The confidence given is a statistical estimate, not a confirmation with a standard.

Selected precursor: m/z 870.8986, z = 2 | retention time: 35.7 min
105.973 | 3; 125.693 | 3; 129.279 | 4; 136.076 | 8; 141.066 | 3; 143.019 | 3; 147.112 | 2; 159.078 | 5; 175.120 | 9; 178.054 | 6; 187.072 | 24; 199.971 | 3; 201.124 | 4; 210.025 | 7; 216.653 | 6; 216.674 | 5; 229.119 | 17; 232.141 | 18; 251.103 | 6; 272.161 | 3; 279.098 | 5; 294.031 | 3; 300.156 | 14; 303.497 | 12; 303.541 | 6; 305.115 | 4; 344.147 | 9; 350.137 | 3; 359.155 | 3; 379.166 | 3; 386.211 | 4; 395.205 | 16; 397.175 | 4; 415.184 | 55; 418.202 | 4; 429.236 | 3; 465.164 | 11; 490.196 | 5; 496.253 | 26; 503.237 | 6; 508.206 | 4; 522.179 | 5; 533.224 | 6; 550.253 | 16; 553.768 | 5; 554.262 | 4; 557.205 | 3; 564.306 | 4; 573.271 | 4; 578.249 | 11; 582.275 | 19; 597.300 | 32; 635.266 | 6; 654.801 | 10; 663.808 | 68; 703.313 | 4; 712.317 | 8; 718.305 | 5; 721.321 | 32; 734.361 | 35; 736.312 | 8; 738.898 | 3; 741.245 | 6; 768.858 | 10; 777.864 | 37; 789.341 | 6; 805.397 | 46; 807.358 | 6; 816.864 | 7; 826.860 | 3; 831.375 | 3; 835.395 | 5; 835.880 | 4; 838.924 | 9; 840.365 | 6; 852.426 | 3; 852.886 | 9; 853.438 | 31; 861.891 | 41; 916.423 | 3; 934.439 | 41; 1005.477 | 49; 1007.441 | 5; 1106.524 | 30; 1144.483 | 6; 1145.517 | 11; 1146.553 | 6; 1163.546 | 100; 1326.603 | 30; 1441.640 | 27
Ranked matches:
1. ADIDYGTAEAHTTYGR, 99%
Calculated monoisotopic mass: 1739.7751 Da
Intensity explained: 80%
Cleavages seen: 14 of 15
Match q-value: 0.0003
Order taken from the database: A1-D2
Fragment ions: 136.076 immonium Y | 159.078 a2 | 175.120 y1 | 187.072 b2 | 201.124 int(DI-CO) | 229.119 int(DI) | 232.141 y2 | 251.103 int(DY-CO) | 272.161 a3 | 279.098 int(DY) | 300.156 b3 | 344.147 int(DID) | 359.155 int(GTAE) | 395.205 y3 | 397.175 b4-H2O | 415.184 b4 | 496.253 y4 | 503.237 y9++ | 550.253 a5 | 553.768 y10++ | 573.271 y11-H2O++ | 578.249 b5 | 582.275 y11++ | 597.300 y5 | 635.266 b6 | 654.801 y12-H2O++ | 663.808 y12++ | 712.317 y13-H2O++ | 718.305 b7-H2O | 721.321 y13++ | 734.361 y6 | 736.312 b7 | 768.858 y14-H2O++ | 777.864 y14++ | 789.341 b8-H2O | 805.397 y7 | 807.358 b8 | 826.860 y15-NH3++ | 861.891 precursor-H2O++ | 916.423 y8-H2O | 934.439 y8 | 1005.477 y9 | 1007.441 b10 | 1106.524 y10 | 1144.483 b11 | 1163.546 y11 | 1326.603 y12 | 1441.640 y13

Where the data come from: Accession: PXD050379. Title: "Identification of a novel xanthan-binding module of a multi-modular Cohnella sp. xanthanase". The sample material stems from Cohnella sp. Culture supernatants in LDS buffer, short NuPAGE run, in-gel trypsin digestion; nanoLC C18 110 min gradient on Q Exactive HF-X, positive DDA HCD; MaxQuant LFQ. Protease for the digest: trypsin. Fragmentation | HCD.